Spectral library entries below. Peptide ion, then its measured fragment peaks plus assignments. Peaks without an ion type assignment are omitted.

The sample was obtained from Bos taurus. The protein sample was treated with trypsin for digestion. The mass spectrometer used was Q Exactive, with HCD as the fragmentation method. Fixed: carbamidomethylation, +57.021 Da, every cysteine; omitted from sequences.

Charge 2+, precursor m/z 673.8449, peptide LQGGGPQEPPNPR
175.119 [15] y_1
225.123 [13] b_2-NH3
242.150 [24] b_2
272.173 [20] y_2
299.171 [6] b_3
467.732 [10] y_8 2+
483.267 [9] y_4
580.321 [100] y_5
608.298 [11] y_12-H2O 2+
617.297 [10] y_12 2+
664.834 [11] prec-H2O 2+
691.348 [9] y_6-H2O
709.360 [15] y_6
767.375 [12] b_8
934.484 [17] y_8
991.503 [14] y_9
1105.533 [73] y_11
Match confidence: secure, 99%

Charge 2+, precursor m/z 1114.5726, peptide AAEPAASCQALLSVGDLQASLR
175.118 [17] y_1
227.102 [12] internal EP
375.235 [17] y_3
446.270 [11] y_4
511.253 [18] b_6
574.331 [15] y_5
687.412 [20] y_6
859.466 [69] y_8
957.414 [25] b_10
958.524 [33] y_9
979.020 [56] y_19 2+
1045.567 [100] y_10
1070.498 [19] b_11
1158.644 [45] y_11
1183.574 [17] b_12
1271.729 [29] y_12
1342.760 [32] y_13
1470.817 [18] y_14
1630.832 [15] y_15
1717.886 [28] y_16
1788.915 [13] y_17
Match confidence: secure, 99%